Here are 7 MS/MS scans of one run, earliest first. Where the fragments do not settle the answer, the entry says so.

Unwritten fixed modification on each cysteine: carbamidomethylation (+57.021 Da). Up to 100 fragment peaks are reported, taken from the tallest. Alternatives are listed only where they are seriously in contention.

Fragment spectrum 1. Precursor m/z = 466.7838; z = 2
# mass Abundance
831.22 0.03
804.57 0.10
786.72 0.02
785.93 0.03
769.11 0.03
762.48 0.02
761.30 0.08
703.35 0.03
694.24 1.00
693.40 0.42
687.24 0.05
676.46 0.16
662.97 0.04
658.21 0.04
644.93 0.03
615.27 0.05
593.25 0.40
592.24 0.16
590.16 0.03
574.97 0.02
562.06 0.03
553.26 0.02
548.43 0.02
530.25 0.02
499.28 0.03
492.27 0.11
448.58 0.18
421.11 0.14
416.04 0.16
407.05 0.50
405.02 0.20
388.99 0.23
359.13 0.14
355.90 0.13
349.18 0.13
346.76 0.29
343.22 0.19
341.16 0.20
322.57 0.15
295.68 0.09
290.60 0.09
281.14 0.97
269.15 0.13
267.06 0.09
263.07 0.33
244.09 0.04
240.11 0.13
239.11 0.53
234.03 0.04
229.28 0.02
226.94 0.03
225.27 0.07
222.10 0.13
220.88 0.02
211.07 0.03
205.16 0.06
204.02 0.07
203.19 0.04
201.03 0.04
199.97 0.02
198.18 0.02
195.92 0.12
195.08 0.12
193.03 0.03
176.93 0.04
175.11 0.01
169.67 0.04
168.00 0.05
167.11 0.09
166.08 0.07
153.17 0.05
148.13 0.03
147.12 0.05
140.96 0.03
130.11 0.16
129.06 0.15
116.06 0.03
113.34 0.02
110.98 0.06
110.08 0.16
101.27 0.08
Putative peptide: no reliable match

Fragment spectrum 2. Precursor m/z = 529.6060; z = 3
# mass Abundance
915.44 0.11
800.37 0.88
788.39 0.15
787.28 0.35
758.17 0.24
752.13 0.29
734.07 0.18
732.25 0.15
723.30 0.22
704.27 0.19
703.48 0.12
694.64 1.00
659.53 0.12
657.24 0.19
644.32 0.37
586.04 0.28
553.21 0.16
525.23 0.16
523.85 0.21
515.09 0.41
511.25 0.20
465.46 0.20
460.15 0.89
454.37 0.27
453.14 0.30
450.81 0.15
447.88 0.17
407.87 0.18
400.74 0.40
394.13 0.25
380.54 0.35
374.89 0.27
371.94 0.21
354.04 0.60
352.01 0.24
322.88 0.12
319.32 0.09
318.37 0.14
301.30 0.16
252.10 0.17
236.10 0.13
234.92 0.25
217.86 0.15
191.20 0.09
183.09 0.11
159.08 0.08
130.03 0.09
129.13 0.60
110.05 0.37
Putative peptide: KATDHPHPSTPATAR, probability 90%
Elemental formula: C67H107N23O22
Bond coverage: 6 of 14
Order taken from the database: K1-A2, D4-H5, P6-H7, S9-T10, P11-R15
Assigned peaks: 110.05 is H immonium, 183.09 is b2-17, 301.30 is b3, 352.01 is y7(2+), 394.13 is b7(2+), 400.74 is y8(2+), 515.09 is y5, 523.85 is precursor-18(3+), 525.23 is a5, 553.21 is b5, 694.64 is y13(2+), 703.48 is y7, 787.28 is b7, 788.39 is b7 iso1, 800.37 is y8

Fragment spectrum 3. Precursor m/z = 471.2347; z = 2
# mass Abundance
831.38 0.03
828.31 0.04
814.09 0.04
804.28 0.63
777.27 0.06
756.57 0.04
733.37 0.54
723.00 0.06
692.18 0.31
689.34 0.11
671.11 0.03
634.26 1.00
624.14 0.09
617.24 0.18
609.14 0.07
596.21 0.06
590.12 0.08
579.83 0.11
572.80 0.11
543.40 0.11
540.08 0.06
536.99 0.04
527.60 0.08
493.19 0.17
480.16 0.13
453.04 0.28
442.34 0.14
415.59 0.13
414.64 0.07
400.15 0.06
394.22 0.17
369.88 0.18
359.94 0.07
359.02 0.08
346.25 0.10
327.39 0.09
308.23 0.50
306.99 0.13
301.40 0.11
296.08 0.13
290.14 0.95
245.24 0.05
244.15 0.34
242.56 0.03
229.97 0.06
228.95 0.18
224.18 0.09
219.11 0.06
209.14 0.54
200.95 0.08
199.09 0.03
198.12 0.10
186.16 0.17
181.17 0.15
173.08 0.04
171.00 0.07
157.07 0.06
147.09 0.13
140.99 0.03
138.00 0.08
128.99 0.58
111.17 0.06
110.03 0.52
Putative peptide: HAVPCTTR, probability 75%
Assigned peaks: 157.07 is y1-18, 181.17 is a2, 209.14 is b2, 290.14 is b3-18, 308.23 is b3, 617.24 is y5-17, 634.26 is y5, 733.37 is y6, 804.28 is y7

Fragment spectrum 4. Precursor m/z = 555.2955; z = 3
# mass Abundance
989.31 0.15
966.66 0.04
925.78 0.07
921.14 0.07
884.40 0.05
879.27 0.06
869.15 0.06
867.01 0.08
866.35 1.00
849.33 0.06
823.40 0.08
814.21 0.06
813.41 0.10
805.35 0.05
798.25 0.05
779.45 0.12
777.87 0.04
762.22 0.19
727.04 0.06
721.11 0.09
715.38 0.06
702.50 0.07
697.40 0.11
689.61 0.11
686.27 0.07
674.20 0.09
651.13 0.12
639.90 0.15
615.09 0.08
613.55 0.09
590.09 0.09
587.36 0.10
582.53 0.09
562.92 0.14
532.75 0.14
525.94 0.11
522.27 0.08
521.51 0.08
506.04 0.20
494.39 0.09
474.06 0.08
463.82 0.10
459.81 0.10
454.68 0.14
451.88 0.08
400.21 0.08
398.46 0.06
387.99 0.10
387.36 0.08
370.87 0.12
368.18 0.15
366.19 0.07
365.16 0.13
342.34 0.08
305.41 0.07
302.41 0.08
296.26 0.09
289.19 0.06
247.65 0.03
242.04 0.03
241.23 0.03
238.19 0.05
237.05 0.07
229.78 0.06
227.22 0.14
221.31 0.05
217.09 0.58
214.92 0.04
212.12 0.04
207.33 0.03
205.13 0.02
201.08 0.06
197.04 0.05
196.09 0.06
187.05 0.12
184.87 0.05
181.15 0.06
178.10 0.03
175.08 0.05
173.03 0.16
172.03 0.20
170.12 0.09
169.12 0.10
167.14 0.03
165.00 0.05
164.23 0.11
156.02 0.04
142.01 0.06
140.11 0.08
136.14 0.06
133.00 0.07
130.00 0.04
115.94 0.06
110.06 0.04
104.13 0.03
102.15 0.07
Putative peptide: none found

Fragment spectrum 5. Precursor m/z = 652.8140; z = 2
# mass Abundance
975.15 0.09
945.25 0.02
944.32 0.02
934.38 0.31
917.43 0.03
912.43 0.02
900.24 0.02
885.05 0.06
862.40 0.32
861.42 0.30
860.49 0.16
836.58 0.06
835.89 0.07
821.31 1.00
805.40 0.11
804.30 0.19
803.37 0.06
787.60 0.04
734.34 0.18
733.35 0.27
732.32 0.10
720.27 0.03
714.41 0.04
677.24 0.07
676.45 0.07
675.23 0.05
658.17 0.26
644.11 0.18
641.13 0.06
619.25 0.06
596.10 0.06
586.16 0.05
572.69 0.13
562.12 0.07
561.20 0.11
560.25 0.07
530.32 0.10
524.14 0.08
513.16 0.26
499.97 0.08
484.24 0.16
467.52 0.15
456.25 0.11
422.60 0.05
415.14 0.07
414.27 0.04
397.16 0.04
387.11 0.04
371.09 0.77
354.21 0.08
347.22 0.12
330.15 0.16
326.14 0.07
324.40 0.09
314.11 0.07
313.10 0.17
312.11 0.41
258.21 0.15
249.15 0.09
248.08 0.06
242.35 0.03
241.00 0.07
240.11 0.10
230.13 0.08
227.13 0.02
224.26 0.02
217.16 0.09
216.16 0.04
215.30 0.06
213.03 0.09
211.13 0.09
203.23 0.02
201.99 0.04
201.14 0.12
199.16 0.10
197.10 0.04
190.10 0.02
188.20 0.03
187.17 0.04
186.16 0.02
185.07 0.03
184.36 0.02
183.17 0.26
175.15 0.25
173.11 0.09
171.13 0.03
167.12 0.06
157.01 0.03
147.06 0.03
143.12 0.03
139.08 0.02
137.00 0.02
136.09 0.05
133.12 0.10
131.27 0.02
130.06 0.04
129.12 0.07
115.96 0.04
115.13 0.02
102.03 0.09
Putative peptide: no confident match

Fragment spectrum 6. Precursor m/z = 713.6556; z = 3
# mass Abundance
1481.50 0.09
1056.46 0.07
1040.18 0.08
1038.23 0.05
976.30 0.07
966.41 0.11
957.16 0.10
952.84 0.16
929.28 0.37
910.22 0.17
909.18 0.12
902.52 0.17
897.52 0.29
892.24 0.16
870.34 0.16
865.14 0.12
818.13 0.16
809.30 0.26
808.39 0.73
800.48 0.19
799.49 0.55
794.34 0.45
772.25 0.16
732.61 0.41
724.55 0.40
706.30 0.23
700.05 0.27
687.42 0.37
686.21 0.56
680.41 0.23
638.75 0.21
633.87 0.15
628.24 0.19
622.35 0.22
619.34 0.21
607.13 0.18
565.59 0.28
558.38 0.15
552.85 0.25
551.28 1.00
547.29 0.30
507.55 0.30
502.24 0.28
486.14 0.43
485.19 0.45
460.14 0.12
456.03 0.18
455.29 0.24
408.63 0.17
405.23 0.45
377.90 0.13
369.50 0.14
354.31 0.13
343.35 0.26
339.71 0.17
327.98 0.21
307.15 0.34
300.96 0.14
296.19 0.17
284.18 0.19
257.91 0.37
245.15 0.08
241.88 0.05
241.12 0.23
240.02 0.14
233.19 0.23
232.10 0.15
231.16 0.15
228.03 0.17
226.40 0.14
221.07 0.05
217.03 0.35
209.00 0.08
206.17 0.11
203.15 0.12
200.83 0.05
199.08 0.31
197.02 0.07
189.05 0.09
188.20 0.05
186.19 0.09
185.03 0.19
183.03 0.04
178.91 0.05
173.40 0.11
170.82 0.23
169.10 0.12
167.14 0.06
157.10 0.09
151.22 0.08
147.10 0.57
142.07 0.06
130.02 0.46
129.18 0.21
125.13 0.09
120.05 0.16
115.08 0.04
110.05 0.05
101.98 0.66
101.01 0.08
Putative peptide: no peptide assigned

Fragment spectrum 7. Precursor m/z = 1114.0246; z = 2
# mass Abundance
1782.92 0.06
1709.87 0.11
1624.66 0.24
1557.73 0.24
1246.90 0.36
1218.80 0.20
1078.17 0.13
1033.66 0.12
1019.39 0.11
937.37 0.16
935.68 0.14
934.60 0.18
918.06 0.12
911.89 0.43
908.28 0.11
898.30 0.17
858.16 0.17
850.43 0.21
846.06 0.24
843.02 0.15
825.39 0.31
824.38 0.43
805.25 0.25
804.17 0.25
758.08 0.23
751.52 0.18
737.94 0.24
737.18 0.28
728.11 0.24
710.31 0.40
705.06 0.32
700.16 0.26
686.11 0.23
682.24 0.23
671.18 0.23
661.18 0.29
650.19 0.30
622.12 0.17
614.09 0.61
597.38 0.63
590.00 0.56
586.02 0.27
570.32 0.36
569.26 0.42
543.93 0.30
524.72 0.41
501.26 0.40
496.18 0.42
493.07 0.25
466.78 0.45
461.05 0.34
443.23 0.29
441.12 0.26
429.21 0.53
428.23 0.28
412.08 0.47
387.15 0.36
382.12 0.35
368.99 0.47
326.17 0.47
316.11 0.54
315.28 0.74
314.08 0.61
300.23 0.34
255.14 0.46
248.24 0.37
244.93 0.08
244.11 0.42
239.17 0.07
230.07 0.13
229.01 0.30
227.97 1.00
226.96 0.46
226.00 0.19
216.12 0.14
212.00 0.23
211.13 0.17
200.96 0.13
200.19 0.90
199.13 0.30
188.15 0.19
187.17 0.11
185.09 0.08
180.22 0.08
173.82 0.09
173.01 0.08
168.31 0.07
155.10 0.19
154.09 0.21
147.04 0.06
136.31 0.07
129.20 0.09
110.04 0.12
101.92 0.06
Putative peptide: ADAENLIYTADPESFEVNTK, probability 95%
Elemental formula: C97H147N23O37
Bond coverage: 10 of 19
Order taken from the database: A1-D2, A3-E4, I7-E13, V17-N18
Assigned peaks: 129.20 is y1-18, 136.31 is Y immonium, 147.04 is y1, 187.17 is b2, 248.24 is y2, 368.99 is b4-18, 387.15 is b4, 443.23 is y4-18, 461.05 is y4, 501.26 is b5, 590.00 is y5, 597.38 is b6-17, 614.09 is b6, 710.31 is b7-17, 737.18 is y6, 824.38 is y7, 1709.87 is y15-17

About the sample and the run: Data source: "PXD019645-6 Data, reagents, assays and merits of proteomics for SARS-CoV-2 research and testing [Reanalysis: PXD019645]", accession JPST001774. The data also support Vero E6 genome annotation and spectral libraries for DIA and PRM assays of viral proteins. Cell line lysates digested to peptides, analysed on an Orbitrap Fusion Lumos; includes stable isotope labelled and PRM assays; these runs are reprocessed search results. Enzyme: trypsin. The instrument used was Orbitrap Fusion Lumos. Fragment m/z values are accurate only to about 0.5.